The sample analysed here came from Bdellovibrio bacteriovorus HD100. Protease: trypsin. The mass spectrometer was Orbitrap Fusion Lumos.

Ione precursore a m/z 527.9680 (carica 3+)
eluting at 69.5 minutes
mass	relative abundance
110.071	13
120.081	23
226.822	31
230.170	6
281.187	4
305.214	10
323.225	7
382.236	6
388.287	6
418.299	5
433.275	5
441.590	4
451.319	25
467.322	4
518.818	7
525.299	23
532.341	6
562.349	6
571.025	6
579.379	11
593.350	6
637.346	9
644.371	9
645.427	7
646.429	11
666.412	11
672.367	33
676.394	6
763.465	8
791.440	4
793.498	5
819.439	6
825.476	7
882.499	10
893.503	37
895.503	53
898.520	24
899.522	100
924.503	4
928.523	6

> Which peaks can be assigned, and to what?
120.081: immonium F | 305.214: whole tag | 382.236: y4^2+ | 451.319: y1 | 525.299: b2 | 562.349: y2-NH3 | 579.379: y2 | 644.371: a3 | 666.412: y3 | 672.367: b3 | 763.465: y4 | 791.440: a4 | 819.439: b4 | 893.503: y5-NH3

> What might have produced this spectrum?
[TMTpro]-GYFFPSQK[TMTpro] (confidence 0.99)